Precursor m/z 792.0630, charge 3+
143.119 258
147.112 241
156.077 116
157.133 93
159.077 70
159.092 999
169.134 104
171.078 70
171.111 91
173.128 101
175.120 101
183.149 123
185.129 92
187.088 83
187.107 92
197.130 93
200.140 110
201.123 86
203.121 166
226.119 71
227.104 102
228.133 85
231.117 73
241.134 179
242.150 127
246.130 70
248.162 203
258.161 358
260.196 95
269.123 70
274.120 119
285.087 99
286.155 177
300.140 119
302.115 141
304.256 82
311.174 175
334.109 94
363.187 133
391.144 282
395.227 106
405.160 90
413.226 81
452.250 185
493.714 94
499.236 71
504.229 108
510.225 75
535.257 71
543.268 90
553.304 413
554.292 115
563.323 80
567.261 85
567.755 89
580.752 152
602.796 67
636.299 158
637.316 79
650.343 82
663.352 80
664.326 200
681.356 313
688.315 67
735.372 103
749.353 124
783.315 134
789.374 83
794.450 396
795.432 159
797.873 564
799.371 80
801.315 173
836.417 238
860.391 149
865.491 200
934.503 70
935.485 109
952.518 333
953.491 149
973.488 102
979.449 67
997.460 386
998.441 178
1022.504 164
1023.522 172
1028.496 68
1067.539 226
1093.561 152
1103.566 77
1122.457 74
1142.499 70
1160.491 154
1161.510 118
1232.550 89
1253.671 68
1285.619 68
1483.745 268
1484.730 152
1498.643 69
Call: not identified
Measured neutral mass: 2373.167 Da

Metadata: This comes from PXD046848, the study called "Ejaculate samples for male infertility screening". The sample comes from Homo sapiens. Conditions of this sample: material: seminal plasma; clinical group: healthy normozoospermic fertile. The digestion used trypsin. MS/MS acquired on Q Exactive HF.